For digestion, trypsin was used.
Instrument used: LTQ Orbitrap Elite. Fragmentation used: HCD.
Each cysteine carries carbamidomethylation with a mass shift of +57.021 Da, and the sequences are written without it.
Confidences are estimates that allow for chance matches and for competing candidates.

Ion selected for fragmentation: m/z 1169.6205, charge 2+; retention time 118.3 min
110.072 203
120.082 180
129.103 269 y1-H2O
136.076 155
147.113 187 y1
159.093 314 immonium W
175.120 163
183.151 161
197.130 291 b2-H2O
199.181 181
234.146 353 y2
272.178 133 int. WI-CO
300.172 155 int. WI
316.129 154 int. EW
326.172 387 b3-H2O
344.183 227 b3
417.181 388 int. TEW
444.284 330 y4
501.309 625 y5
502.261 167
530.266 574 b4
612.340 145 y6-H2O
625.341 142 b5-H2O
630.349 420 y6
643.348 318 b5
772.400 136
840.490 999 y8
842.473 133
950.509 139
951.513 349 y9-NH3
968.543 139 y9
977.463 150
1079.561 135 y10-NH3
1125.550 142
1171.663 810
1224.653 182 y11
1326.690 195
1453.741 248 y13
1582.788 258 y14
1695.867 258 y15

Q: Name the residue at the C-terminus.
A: Lysine (K)

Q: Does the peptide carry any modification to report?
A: No.

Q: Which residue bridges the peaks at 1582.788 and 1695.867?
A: That is a gap of 113.079, so it matches leucine or isoleucine (L/I) (residue mass 113.084).

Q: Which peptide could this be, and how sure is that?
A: ITEWIIEQTQQQPIEGPLSK [0.99]

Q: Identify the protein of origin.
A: Protein disulfide isomerase (CAALFM_C504340WA, A0A1D8PNX4), residues 259 to 278.

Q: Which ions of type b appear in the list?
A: b3, b4 and b5.